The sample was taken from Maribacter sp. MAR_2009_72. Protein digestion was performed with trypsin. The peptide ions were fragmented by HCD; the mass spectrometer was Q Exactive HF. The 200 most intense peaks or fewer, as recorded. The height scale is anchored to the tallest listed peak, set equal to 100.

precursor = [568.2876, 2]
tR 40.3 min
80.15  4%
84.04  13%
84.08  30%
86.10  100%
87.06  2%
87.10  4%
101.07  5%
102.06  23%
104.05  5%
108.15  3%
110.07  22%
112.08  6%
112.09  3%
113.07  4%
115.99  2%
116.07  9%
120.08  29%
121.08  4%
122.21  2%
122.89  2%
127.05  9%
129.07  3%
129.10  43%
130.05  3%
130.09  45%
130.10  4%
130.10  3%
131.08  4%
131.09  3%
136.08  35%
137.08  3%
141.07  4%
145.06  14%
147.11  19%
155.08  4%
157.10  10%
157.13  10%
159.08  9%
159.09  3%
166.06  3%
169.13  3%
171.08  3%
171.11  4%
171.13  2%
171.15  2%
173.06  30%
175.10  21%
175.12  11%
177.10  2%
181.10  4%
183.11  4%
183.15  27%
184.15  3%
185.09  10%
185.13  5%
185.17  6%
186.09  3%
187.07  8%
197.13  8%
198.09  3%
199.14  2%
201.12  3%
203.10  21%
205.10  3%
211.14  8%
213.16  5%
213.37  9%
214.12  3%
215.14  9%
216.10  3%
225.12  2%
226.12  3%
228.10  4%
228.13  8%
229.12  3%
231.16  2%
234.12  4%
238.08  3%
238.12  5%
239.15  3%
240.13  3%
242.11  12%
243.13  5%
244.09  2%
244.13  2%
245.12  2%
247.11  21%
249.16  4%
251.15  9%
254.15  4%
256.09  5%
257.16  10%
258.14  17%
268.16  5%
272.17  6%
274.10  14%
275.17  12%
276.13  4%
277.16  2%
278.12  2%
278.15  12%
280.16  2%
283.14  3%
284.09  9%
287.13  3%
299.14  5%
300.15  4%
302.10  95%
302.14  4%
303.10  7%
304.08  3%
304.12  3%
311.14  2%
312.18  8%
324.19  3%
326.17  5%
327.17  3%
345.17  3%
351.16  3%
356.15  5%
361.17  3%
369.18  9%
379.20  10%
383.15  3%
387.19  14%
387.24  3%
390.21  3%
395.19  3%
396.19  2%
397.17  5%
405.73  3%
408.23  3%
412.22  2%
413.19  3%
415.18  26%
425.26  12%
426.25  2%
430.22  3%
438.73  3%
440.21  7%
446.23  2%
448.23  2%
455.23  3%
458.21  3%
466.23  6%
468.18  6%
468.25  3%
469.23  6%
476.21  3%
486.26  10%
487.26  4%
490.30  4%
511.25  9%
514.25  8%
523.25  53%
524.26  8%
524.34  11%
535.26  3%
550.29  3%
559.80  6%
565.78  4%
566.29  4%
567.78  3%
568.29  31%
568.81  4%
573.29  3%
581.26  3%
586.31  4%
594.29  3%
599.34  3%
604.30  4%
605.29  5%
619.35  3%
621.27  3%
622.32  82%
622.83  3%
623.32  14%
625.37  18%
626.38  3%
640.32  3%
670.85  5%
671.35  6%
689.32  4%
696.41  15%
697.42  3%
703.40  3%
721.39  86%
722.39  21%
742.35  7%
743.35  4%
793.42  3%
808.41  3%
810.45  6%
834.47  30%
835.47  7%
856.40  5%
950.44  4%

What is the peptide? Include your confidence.
N(deam)GEIVVGSTMK
Confidence: 0.99

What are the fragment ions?
84.04 imm. E-H2O | 84.08 imm. K-NH3 | 86.10 imm. L/I | 87.10 imm. L/I isotope | 102.06 imm. E | 104.05 imm. M | 129.10 y1-H2O | 130.09 y1-NH3 | 145.06 a2 | 147.11 y1 | 157.10 int(VG) | 159.08 int(GE-CO) | 171.15 int(VV-CO) | 173.06 b2 | 185.17 int(IV-CO) | 187.07 int(GE) | 199.14 int(VV) | 213.16 int(IV) | 215.14 int(EI-CO) | 225.12 int(EI-H2O) | 226.12 int(VGS-H2O) | 243.13 int(EI) | 244.13 int(VGS) | 274.10 a3 | 278.15 y2 | 284.09 b3-H2O | 300.15 int(GEI) | 302.10 b3 | 303.10 b3 isotope | 345.17 int(VGST) | 379.20 y3 | 387.19 a4 | 397.17 b4-H2O | 415.18 b4 | 466.23 y4 | 514.25 b5 | 523.25 y5 | 524.26 y5 isotope | 568.29 prec 2+ | 605.29 y6-NH3 | 622.32 y6 | 623.32 y6 isotope | 721.39 y7 | 722.39 y7 isotope | 834.47 y8 | 835.47 y8 isotope

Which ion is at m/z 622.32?
Ion y6 is the peak at m/z 622.32: the last 6 residues (VGSTMK), charge 1+.

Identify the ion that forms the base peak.
Ion: imm. L/I. m/z: 86.10. Corresponds to the immonium ion of leucine or isoleucine.

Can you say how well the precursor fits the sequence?
Computed m/z 568.2868, giving +1.4 ppm error.

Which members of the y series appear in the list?
y1, y2, y3, y4, y5, y6, y7 and y8.